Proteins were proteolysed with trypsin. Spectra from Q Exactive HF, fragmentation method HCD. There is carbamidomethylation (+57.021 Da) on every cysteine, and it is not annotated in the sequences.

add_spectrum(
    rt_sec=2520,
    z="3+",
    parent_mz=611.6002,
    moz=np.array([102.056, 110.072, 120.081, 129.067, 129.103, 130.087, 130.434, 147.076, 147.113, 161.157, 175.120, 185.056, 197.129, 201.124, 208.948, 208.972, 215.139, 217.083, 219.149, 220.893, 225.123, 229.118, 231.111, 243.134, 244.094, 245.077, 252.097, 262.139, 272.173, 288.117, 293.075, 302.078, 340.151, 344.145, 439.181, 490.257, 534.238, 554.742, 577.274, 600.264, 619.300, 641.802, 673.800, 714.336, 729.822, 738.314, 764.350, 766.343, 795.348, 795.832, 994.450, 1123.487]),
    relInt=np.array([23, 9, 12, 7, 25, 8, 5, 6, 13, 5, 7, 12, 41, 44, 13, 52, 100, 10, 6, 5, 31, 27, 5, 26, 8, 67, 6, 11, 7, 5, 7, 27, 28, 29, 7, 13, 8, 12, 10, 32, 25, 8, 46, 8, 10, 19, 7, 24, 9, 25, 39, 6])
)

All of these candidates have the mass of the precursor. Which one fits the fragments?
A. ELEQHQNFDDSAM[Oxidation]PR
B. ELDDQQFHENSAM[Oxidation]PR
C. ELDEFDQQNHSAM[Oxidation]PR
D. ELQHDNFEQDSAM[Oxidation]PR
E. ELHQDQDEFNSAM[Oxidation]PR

Choice C (ELDEFDQQNHSAM[Oxidation]PR). b and y ions matched to peaks: 5 for A, 6 for B, 9 for C, 5 for D and 5 for E.

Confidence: 99%
Peak assignments: 102.06 [a1+], 110.07 [immonium H], 120.08 [immonium F], 175.12 [y1+], 215.14 [a2+], 225.12 [b2-H2O+], 243.13 [b2+], 272.17 [y2+], 340.15 [b3-H2O+], 534.24 [y9-NH3++], 577.27 [y5+], 600.26 [y10++], 641.80 [y11-CH4SO++], 673.80 [y11++], 714.34 [y6+], 738.31 [y12++], 795.83 [y13++]